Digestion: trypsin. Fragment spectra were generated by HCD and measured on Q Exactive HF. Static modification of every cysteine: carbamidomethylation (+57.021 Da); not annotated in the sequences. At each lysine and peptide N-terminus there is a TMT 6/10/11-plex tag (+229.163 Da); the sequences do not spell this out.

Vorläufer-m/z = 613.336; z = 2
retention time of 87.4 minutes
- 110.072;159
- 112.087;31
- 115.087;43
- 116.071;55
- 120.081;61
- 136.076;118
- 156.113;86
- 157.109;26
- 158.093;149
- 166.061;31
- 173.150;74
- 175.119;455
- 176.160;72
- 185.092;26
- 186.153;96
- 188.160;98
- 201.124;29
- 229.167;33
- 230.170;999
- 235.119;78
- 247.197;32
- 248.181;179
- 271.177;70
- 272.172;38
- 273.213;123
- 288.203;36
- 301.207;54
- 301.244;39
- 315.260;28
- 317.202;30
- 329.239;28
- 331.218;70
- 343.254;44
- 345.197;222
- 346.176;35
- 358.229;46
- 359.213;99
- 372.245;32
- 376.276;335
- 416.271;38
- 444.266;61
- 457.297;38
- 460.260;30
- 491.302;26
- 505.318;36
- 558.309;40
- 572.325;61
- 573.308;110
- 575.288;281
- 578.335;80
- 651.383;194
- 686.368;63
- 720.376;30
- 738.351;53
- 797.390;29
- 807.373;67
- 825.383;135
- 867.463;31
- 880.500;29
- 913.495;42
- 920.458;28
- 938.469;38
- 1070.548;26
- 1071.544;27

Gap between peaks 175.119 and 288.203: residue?
The residue matching the gap of 113.084 is leucine or isoleucine (L/I), residue mass 113.084.

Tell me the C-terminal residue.
That is arginine (R).

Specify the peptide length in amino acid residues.
8 residues long.

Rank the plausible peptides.
ETDYSILR 99%

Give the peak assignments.
intact tag	230.170
y1	175.119
b3	575.288
y5	651.383
y1-NH3	158.093
b5	825.383
Imm-Y	136.076
b1	359.213
a1	331.218
y2-NH3	271.177
b5-H2O	807.373
b4	738.351
b6	938.469
y2	288.203
y7	867.463
Imm-R-NH3	112.087
b2	460.260
a5	797.390
b6-H2O	920.458
y1-H2O	157.109
Probably co-isolated: GAVDGGLNIPHSDK (3+), giving b2 358.229, y1 376.276, b3 457.297, y2 491.302, b4 572.325, y3 578.335, b6 686.368, b8 913.495